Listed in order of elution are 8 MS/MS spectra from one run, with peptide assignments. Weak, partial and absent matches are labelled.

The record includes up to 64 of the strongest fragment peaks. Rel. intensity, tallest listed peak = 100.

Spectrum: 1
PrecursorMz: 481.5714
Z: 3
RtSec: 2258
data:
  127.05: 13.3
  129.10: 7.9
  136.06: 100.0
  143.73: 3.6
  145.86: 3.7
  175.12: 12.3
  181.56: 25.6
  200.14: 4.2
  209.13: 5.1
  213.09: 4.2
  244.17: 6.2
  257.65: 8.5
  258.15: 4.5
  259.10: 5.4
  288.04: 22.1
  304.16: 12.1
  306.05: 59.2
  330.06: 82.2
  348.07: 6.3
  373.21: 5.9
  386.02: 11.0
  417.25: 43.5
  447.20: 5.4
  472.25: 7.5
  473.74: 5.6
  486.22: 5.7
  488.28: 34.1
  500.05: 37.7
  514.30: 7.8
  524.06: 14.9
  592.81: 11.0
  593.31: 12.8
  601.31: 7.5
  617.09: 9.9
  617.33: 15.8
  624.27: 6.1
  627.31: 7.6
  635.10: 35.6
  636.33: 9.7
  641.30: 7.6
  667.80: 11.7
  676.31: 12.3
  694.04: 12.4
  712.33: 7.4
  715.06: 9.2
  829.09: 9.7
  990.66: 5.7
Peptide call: (+57.02)-NSRPEANEALER - 0.85
Intensity explained: 25%
Organism: Mus musculus
Measured neutral mass: 1441.692 Da
Peak annotations: y1+ 175.12; y2+ 304.16; y3+ 417.25; y3++ 209.13; y4+ 488.28; y5+ 617.33; y10++ 592.81; y11++ 636.33; b2+ 259.10; b5+ 641.30; b6+ 712.33; y11-H2O++ 627.31; b5-NH3+ 624.27; y10++ M+1 593.31

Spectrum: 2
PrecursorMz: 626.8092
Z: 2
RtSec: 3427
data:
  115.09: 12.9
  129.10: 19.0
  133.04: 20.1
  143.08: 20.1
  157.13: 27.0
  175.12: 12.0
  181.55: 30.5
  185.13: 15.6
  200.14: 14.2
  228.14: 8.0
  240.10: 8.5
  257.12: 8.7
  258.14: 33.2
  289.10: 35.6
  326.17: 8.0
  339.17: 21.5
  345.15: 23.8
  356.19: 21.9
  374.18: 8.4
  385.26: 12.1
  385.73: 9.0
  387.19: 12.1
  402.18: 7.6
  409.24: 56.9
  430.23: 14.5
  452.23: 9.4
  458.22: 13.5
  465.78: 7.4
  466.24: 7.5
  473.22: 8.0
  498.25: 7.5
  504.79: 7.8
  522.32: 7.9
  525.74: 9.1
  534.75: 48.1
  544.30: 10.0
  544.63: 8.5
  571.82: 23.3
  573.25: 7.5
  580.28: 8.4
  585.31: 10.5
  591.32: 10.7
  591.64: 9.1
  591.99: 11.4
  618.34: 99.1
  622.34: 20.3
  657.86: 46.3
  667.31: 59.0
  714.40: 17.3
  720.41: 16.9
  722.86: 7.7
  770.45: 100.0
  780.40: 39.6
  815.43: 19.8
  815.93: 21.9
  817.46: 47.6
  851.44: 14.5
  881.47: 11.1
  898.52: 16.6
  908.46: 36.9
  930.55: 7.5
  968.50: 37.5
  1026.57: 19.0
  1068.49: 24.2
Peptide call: AIC(+57.02)GAISQYNR - 0.99
Intensity explained: 28%
Organism: Mus musculus
Measured neutral mass: 1251.604 Da
Peak annotations: y1+ 175.12; y3+ 452.23; y4+ 580.28; y5+ 667.31; y6+ 780.40; y7+ 851.44; y8+ 908.46; y9+ 1068.49; y9++ 534.75; b2+ 185.13; b4+ 402.18; b5+ 473.22; y9-H2O++ 525.74; a2+ 157.13; a4+ 374.18; internal-C(+57.02)GA 289.10; C(cam) immonium 133.04

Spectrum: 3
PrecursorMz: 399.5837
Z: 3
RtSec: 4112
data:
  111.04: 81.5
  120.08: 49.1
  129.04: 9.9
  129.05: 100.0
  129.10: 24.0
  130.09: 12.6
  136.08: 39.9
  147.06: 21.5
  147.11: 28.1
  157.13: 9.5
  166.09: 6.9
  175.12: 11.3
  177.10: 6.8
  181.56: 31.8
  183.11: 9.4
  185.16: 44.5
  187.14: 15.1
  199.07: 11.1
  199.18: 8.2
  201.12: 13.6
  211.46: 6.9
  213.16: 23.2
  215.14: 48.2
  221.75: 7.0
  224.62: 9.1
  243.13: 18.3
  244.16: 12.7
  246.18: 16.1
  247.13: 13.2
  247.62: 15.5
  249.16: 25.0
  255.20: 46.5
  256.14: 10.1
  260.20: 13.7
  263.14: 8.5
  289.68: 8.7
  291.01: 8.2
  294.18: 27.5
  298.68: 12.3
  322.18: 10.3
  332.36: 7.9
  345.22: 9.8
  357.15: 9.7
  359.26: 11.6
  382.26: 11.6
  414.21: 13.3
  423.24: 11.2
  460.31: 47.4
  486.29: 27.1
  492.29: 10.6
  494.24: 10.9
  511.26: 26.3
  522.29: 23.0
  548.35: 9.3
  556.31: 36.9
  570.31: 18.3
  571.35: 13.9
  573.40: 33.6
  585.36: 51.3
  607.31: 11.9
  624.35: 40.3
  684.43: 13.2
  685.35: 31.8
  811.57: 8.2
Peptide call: QREPLLTLVK - 0.99
Intensity explained: 22%
Organism: Mus musculus
Measured neutral mass: 1195.729 Da
Peak annotations: y1+ 147.11; y2+ 246.18; y3+ 359.26; y4+ 460.31; y5+ 573.40; b3+ 414.21; b4+ 511.26; b4++ 256.14; b5+ 624.35; y1-H2O+ 129.10; y1-NH3+ 130.09; b4-NH3+ 494.24; b4-H2O++ 247.13; b4-NH3++ 247.62

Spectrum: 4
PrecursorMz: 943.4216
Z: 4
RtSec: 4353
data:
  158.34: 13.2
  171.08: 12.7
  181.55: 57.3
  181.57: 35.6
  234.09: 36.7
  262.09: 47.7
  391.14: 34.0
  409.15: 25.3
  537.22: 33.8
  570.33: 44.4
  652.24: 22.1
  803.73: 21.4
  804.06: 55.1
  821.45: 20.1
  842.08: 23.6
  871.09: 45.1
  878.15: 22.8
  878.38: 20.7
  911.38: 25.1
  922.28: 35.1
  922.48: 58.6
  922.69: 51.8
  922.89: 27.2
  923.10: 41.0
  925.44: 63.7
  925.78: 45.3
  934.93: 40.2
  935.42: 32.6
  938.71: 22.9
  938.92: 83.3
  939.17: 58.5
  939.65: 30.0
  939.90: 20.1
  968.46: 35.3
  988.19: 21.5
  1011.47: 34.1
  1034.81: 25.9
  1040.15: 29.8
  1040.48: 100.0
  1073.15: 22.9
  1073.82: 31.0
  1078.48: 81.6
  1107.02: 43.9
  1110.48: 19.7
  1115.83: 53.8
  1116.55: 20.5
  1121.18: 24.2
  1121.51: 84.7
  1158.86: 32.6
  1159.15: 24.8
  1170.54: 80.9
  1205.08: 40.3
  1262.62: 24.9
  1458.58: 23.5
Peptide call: C(+57.02)TFQDSEEYSNPVSC(+57.02)HLDQQSTEESKIPQTPK as its M+1 isotope - 0.60
Measured neutral mass: 3769.657 Da (M+1 peak)
Peak annotations: y5+ 570.33; y19++ 1107.02; y21++ 1205.08; y21+++ 803.73; y27+++ 1040.15; y28+++ 1078.48; y29+++ 1121.18; b2+ 262.09; b3+ 409.15; b4+ 537.22; b5+ 652.24; b3-H2O+ 391.14; a2+ 234.09; precursor-NH3++++ 938.92; y21+++ M+1 804.06; precursor-NH3++++ M+1 939.17; y27+++ M+1 1040.48; y29+++ M+1 1121.51

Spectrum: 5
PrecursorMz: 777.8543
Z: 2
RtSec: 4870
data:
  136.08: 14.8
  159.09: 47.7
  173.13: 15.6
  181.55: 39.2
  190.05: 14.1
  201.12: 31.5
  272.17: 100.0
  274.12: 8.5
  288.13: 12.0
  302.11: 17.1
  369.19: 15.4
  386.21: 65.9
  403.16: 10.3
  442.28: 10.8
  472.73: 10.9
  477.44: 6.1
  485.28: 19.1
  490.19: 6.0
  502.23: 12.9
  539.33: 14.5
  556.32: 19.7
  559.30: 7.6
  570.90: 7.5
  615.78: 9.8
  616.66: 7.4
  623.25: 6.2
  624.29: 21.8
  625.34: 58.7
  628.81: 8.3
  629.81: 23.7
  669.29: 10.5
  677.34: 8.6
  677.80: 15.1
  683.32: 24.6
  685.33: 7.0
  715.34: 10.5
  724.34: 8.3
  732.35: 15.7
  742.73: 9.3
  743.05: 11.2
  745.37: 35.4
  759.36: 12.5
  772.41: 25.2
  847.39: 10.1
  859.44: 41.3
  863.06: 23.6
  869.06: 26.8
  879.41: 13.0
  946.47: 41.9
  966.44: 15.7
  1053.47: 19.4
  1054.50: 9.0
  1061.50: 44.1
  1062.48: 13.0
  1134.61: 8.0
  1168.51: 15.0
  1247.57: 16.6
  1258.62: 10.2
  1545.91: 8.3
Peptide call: not identified
Measured neutral mass: 1553.694 Da

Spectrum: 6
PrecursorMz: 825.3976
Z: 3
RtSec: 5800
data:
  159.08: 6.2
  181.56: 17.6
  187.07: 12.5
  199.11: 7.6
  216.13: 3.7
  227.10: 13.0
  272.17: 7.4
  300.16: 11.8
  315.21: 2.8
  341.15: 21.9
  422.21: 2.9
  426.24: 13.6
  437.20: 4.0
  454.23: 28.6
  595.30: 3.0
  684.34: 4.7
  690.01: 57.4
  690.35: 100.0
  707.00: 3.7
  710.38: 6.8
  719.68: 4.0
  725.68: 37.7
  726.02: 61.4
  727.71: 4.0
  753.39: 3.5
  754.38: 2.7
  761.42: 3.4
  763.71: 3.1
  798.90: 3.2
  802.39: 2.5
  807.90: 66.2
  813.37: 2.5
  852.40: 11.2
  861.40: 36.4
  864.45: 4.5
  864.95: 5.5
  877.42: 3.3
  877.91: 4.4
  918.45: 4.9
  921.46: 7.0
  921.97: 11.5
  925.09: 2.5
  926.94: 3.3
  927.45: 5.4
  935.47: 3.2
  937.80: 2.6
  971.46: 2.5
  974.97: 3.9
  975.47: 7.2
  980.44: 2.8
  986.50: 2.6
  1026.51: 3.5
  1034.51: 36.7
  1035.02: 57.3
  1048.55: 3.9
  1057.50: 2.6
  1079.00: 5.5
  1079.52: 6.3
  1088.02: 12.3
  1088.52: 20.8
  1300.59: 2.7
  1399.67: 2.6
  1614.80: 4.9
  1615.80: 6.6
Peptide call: unidentified
Measured neutral mass: 2473.171 Da

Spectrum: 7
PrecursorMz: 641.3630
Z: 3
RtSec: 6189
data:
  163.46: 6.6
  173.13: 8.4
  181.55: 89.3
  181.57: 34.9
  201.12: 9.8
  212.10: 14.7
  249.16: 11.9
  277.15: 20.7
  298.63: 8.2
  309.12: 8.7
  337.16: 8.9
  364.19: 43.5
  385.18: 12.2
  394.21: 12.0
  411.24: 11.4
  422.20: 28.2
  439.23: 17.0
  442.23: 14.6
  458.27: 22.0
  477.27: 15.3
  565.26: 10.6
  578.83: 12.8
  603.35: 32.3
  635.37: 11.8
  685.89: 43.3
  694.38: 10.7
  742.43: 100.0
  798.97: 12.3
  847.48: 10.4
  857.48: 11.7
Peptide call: GGPNIITLADIVK(+57.02)DPVSR - 0.25; or GGPNIITLADIVKD(+57.02)PVSR - 0.10
Measured neutral mass: 1921.067 Da
Peak annotations for the first candidate: y4+ 458.27; y7+ 857.48; y10++ 578.83; y11++ 635.37; y12++ 685.89; y13++ 742.43; y14++ 798.97; y16+++ 603.35; b3+ 212.10; b5+ 439.23; y8-NH3++ 477.27; y15-NH3++ 847.48; b4-NH3+ 309.12; b5-NH3+ 422.20

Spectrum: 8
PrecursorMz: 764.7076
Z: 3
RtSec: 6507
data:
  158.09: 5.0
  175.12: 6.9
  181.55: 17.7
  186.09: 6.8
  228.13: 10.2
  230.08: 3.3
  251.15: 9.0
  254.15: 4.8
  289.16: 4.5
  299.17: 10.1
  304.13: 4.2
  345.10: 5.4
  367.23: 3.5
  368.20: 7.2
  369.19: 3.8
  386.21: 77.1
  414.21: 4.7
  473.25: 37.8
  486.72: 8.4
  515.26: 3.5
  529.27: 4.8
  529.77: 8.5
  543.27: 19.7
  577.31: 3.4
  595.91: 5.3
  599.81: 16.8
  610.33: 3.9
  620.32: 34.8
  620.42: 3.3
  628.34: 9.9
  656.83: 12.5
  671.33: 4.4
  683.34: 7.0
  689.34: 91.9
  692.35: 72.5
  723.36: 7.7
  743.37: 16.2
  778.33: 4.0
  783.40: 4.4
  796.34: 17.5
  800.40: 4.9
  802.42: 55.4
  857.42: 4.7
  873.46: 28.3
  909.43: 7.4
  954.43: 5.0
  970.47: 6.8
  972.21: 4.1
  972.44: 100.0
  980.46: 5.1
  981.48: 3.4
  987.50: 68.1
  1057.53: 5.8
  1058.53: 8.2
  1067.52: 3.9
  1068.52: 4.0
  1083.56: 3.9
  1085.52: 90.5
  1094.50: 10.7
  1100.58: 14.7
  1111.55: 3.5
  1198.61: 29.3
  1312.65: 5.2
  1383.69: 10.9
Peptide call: no reliable match
Measured neutral mass: 2291.101 Da

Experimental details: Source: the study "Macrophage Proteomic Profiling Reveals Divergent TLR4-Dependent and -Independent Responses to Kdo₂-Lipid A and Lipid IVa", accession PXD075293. Species: Mus musculus. The proteins were cleaved with trypsin. The fragmentation method was HCD, and the measurements were made on LTQ Orbitrap Elite.